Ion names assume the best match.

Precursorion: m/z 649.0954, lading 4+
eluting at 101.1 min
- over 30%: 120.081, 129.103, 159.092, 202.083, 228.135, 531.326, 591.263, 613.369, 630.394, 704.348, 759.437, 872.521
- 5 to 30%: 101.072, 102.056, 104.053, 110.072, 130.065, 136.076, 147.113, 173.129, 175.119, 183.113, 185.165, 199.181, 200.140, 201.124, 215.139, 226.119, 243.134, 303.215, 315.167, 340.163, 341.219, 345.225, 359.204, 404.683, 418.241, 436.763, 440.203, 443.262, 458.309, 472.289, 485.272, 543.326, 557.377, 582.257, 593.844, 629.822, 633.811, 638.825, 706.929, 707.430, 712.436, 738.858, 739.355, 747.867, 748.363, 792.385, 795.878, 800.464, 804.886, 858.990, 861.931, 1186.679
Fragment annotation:
mz,ion
101.072,Imm-Q
102.056,Imm-E
110.072,Imm-H
129.103,y1-H2O
147.113,y1
173.129,int(LS-CO)
183.113,int(LS-H2O)
200.140,int(NI-CO)
201.124,int(LS)
202.083,b2
215.139,int(LE-CO)
228.135,int(NI)
243.134,int(LE)
303.215,y2
315.167,int(LSN)
340.163,b6²⁺
341.219,int(NIL)
404.683,b7²⁺
418.241,y3
436.763,y7²⁺
440.203,b8²⁺
531.326,y4
582.257,b11-H2O²⁺
591.263,b11²⁺
593.844,y10²⁺
613.369,y5-NH3
630.394,y5
704.348,b13²⁺
706.929,y12²⁺
707.430,y12²⁺ 13C
738.858,b14-H2O²⁺
739.355,b14-NH3²⁺
747.867,b14²⁺
748.363,b14²⁺ 13C
759.437,y6
795.878,b15-H2O²⁺
804.886,b15²⁺
872.521,y7
1186.679,y10
Candidate: SNKPDHEASSQLLSNILEVLDRK (confident, 99%)
Calculated monoisotopic mass: 2592.3507 Da | Mass error: +0.7 ppm | Backbone bonds with an ion: 15 of 22 | Protein match: Dedicator of cytokinesis protein 5 (DOCK5, Q9H7D0) | Organism: Homo sapiens

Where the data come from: This one is from Homo sapiens. Sample details: material: bladder tissue; method: LC-MS/MS, Q Exactive HF. Peptide fragmentation: HCD.